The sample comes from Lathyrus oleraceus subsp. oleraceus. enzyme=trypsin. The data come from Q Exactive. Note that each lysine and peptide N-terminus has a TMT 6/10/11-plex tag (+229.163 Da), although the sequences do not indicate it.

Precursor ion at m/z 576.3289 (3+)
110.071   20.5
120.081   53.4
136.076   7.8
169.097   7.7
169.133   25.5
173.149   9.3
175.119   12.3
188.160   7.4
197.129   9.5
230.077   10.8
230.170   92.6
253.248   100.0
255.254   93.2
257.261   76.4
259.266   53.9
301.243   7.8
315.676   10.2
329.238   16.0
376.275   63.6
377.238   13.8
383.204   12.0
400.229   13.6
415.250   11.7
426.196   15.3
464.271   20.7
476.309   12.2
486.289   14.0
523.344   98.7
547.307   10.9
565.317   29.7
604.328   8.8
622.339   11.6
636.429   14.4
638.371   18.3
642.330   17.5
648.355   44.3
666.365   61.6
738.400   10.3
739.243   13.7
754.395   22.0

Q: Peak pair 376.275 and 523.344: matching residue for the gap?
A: The match is phenylalanine (F): gap 147.069, residue mass 147.068.

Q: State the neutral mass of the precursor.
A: With 1.00728 as the proton mass, (m/z − 1.00728) × 3 = 1725.965 Da.

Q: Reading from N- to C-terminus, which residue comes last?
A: K, that is, lysine.

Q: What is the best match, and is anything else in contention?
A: FSTTPVNDIFK
Match probability: 99%

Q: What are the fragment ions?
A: 376.275: y1 | 523.344: y2 | 636.429: y3 | 377.238: b1 | 464.271: b2 | 565.317: b3 | 666.365: b4 | 547.307: b3-18 | 648.355: b4-18 | 638.371: a4 | 426.196: int PVND | 120.081: immonium F | 230.170: intact tag

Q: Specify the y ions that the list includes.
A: y1, y2 and y3.

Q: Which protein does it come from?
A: Glutaredoxin-dependent peroxiredoxin (prx, Q6KBB1, Pisum sativum), residues 60 to 70 (not unique: other genes encoding it, 2).

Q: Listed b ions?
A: b1, b2, b3 and b4.